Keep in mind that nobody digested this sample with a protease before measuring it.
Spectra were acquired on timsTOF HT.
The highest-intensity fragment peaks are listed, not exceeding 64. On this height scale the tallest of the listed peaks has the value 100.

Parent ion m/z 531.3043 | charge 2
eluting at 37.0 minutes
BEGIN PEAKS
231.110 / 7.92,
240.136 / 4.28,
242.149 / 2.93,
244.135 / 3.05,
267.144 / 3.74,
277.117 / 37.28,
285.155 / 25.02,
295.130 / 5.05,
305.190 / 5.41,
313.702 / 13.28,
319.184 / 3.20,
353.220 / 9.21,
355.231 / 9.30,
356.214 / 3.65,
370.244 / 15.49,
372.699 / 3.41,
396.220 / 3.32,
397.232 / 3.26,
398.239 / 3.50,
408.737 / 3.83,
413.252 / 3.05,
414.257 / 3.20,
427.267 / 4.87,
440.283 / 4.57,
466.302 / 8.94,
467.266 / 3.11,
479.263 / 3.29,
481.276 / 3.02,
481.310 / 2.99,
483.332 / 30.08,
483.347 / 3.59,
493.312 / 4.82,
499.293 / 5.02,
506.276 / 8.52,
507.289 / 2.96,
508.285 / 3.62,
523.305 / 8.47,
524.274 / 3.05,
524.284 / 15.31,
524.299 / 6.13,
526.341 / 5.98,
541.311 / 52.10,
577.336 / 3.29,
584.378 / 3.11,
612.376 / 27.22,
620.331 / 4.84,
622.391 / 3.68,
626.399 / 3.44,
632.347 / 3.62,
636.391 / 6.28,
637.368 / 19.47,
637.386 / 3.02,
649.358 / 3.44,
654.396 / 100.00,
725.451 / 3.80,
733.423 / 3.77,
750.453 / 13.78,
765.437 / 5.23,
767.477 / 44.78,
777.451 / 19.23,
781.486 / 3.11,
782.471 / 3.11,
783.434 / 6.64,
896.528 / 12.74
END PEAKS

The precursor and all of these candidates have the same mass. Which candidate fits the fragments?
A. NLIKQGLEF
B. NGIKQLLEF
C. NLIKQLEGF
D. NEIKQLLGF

Answer: B
The counts of b and y ions that match are 4 for A, 9 for B, 1 for C and 3 for D.

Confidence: 0.99
Fragment assignments: 295.130 [y2]; 649.358 [y5]; 777.451 [y6]; 285.155 [b3]; 413.252 [b4]; 541.311 [b5]; 654.396 [b6]; 767.477 [b7]; 896.528 [b8]; 277.117 [y2-H2O]; 267.144 [b3-H2O]; 523.305 [b5-H2O]; 524.284 [b5-NH3]; 636.391 [b6-H2O]; 637.368 [b6-NH3]; 750.453 [b7-NH3]; 626.399 [a6]; 242.149 [int(QL)]; 370.244 [int(IKQ)]; 427.267 [int(GIKQ)]; 483.332 [int(IKQL)]